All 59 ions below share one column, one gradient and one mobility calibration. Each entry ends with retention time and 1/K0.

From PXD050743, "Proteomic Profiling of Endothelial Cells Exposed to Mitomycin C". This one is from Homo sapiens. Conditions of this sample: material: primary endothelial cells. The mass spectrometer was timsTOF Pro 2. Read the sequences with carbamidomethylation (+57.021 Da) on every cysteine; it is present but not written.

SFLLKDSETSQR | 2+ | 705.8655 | 16.7 min | 1.002
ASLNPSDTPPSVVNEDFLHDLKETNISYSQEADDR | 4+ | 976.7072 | 49.5 min | 1.040
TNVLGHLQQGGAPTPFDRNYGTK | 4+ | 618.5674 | 29.6 min | 0.914
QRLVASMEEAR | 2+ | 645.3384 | 13.0 min | 0.962
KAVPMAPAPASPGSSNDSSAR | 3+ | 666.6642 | 13.0 min | 0.859
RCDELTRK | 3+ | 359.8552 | 5.4 min | 0.670
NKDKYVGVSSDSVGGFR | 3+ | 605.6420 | 16.8 min | 0.844
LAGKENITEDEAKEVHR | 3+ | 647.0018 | 10.1 min | 0.915
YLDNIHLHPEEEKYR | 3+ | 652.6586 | 18.8 min | 0.877
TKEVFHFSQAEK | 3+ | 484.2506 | 13.7 min | 0.807
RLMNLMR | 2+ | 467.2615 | 17.9 min | 0.827
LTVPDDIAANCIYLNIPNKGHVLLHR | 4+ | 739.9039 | 47.1 min | 0.951
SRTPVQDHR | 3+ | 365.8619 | 5.2 min | 0.674
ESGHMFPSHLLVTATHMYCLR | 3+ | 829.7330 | 44.5 min | 1.053
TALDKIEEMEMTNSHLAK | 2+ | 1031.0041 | 32.8 min | 1.218
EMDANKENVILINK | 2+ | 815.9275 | 22.5 min | 1.069
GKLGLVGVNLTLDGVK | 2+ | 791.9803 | 46.1 min | 1.084
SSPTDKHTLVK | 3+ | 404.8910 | 6.8 min | 0.683
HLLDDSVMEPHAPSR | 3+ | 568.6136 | 22.1 min | 0.893
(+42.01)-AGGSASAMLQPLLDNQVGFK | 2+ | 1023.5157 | 59.7 min | 1.260
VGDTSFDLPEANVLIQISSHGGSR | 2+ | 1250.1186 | 55.3 min | 1.474
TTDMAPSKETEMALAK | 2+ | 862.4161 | 18.6 min | 1.101
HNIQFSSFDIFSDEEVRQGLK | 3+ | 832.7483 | 49.1 min | 1.039
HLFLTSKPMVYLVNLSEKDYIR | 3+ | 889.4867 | 52.3 min | 1.109
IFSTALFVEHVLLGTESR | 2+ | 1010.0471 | 61.1 min | 1.254
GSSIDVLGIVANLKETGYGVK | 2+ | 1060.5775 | 57.1 min | 1.321
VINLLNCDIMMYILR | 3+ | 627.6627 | 63.4 min | 0.843
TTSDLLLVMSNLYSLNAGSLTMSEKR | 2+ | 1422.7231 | 61.7 min | 1.480
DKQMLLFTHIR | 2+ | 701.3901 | 31.0 min | 1.015
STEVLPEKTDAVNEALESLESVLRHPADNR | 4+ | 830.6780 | 59.5 min | 1.037
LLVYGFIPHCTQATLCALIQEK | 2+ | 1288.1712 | 59.3 min | 1.355
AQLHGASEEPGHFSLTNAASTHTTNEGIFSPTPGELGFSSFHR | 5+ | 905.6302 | 44.6 min | 1.073
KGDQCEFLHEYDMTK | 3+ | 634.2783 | 21.7 min | 0.907
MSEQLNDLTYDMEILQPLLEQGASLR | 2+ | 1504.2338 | 63.0 min | 1.437
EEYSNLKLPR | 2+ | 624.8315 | 19.5 min | 0.927
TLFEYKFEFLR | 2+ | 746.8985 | 51.0 min | 1.043
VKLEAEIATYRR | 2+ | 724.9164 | 18.5 min | 1.030
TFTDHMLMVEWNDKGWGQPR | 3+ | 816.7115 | 46.2 min | 0.988
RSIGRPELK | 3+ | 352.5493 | 8.0 min | 0.717
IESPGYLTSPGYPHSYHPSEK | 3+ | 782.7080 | 22.0 min | 0.919
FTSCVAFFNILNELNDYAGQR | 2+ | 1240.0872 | 62.8 min | 1.283
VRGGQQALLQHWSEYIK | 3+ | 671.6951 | 36.9 min | 0.927
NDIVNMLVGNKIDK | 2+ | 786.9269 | 41.8 min | 1.052
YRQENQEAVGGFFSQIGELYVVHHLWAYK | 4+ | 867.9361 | 59.4 min | 1.041
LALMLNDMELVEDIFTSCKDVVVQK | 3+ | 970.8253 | 62.8 min | 1.055
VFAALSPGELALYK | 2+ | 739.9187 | 50.9 min | 1.004
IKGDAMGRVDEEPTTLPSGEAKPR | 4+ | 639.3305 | 17.1 min | 0.919
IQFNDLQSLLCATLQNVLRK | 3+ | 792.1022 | 63.8 min | 1.000
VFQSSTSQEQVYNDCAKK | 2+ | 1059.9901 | 12.1 min | 1.200
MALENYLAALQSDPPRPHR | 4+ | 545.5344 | 45.9 min | 0.798
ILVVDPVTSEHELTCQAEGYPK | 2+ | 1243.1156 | 40.5 min | 1.371
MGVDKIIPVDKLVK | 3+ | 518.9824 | 37.9 min | 0.822
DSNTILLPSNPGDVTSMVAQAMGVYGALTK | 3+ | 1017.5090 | 63.9 min | 1.153
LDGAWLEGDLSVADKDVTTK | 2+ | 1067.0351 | 45.3 min | 1.233
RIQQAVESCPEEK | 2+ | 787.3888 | 8.2 min | 1.015
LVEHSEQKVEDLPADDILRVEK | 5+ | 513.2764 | 30.5 min | 0.831
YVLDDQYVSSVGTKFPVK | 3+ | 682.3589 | 40.0 min | 0.968
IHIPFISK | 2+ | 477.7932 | 38.6 min | 0.795
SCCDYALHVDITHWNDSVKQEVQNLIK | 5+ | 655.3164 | 55.9 min | 0.925